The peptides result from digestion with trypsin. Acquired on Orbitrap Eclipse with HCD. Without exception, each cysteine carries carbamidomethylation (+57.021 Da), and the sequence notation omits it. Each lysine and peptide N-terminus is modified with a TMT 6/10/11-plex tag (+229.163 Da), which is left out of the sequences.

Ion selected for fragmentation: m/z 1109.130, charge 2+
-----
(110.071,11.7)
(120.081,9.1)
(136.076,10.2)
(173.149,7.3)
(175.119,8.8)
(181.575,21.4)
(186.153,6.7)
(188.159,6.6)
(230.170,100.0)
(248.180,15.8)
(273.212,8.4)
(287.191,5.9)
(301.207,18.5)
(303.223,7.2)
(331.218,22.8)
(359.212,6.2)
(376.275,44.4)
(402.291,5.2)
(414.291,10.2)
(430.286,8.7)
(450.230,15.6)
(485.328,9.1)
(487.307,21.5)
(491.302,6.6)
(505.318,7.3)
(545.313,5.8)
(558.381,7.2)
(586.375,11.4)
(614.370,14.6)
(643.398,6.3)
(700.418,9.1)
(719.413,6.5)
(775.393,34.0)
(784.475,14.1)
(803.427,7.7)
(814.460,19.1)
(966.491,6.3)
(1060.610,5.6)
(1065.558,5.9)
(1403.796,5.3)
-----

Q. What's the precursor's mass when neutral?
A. M = (m/z − 1.00728) × 2 = 2216.245 Da.

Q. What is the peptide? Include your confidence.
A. TVGVNNPVFLLDEVDK (confidence 99%)

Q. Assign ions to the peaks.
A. {"376.275": "y1", "491.302": "y2", "719.413": "y4", "1060.610": "y7", "1403.796": "y10", "331.218": "b1", "430.286": "b2", "487.307": "b3", "586.375": "b4", "700.418": "b5", "814.460": "b6", "303.223": "a1", "402.291": "a2", "558.381": "a4", "120.081": "immonium F", "230.170": "intact tag"}

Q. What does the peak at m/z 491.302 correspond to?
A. Ion: y2. m/z: 491.302. Corresponds to the last 2 residues (DK), charge 1+.

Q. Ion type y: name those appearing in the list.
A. y1, y2, y4, y7 and y10.

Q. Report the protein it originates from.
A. Lon protease homolog 2, peroxisomal (Lonp2, Q9DBN5), residues 431 to 446.

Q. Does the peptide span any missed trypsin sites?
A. Missed cleavages: none.